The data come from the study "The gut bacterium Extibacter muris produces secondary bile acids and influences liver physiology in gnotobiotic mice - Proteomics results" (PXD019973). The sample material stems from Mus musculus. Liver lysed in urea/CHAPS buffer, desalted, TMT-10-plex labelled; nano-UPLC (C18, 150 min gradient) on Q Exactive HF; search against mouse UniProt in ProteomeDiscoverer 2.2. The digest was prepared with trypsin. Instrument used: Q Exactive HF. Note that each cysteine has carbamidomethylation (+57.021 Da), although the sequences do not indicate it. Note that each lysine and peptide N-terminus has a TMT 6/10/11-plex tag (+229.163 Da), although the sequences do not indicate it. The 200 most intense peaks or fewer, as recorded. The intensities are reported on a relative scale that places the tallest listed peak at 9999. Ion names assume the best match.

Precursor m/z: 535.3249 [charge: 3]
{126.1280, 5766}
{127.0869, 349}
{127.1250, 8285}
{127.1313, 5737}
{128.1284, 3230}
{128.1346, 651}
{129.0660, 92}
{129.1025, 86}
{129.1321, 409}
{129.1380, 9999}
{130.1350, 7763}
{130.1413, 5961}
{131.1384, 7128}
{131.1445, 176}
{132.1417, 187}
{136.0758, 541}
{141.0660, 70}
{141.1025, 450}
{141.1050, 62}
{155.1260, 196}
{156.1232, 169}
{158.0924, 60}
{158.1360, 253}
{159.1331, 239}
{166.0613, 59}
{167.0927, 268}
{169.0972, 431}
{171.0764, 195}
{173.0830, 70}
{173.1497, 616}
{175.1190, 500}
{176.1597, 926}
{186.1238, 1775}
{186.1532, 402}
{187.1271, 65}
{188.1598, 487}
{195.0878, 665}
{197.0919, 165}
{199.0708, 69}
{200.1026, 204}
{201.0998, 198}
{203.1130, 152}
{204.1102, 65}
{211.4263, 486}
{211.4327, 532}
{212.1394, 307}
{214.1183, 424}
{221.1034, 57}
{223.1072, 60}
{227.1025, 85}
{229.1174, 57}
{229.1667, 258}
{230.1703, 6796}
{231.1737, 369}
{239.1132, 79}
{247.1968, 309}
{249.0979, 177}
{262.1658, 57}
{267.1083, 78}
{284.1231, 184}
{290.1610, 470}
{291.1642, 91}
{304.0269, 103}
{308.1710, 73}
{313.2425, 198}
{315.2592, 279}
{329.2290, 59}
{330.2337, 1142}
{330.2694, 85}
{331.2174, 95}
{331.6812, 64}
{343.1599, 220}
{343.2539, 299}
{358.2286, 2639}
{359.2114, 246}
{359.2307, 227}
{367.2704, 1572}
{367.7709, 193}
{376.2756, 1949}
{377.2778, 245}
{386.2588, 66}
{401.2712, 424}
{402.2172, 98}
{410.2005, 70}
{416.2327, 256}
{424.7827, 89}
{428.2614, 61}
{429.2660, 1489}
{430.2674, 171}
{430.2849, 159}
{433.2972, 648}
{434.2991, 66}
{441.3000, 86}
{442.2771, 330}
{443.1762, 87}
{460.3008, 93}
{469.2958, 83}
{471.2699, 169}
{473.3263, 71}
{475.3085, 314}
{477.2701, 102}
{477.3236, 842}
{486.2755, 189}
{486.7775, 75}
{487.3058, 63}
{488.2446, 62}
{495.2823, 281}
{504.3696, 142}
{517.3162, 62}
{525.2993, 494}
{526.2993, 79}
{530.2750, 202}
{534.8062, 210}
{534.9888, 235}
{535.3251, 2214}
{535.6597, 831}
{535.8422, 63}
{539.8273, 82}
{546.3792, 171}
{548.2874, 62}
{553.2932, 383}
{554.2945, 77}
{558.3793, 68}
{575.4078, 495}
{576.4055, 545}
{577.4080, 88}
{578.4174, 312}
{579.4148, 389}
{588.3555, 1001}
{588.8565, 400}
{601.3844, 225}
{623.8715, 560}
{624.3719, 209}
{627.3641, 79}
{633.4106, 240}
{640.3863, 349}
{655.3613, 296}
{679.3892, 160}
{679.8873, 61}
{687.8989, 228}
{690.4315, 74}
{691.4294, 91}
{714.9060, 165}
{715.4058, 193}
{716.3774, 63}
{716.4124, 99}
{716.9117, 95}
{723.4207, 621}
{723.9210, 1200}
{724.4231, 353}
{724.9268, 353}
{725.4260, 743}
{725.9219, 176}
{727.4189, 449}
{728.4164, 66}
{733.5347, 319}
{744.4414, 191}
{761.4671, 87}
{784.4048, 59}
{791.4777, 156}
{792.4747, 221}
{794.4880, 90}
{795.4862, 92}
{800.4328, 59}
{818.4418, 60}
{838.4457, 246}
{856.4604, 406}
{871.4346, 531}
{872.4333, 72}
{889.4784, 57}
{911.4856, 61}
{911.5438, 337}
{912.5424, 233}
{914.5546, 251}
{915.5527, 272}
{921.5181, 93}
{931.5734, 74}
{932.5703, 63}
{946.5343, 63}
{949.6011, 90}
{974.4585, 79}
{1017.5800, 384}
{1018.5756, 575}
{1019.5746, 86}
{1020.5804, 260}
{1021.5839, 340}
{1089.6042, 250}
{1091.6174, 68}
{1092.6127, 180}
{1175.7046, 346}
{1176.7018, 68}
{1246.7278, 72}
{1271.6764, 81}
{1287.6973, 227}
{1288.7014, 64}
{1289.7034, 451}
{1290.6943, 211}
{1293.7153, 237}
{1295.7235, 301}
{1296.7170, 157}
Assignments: 376.28 y1 | 733.53 y2 | 367.27 y2^2+ | 424.78 y3^2+ | 949.60 y4 | 475.31 y4^2+ | 539.83 y5^2+ | 1175.70 y6 | 588.36 y6^2+ | 623.87 y7^2+ | 358.23 b1 | 429.27 b2 | 655.36 b4 | 871.43 b6 | 330.23 a1 | 401.27 a2 | 627.36 a4 | 535.33 p^3+ | 443.18 int. PETD | 800.43 int. PETDK | 230.17 tag ion | 126.13 tag reporter | 127.13 tag reporter | 127.13 tag reporter | 128.13 tag reporter | 128.13 tag reporter | 129.13 tag reporter | 129.14 tag reporter | 130.14 tag reporter | 130.14 tag reporter | 131.14 tag reporter | 131.14 tag reporter | 132.14 tag reporter M+1 | 231.17 tag ion M+1 | 359.23 b1 M+1 | 367.77 y2^2+ M+1 | 377.28 y1 M+1 | 430.27 b2 M+1 | 535.66 p^3+ M+1 | 588.86 y6^2+ M+1 | 624.37 y7^2+ M+1 | 872.43 b6 M+1 | 1176.70 y6 M+1
Peptide: QAPETDKK (confidence 99%)
Elemental formula: C62[13C]12H125N14[15N]3O21
Mass error: -1.3 ppm
Share of listed intensity explained: 69%
Bonds covered: 7 of 7
From protein: Protein LYRIC (Mtdh, Q80WJ7)
Residues: 150-157
Observed mass: 1602.953 Da
Residues whose order the peaks leave open: none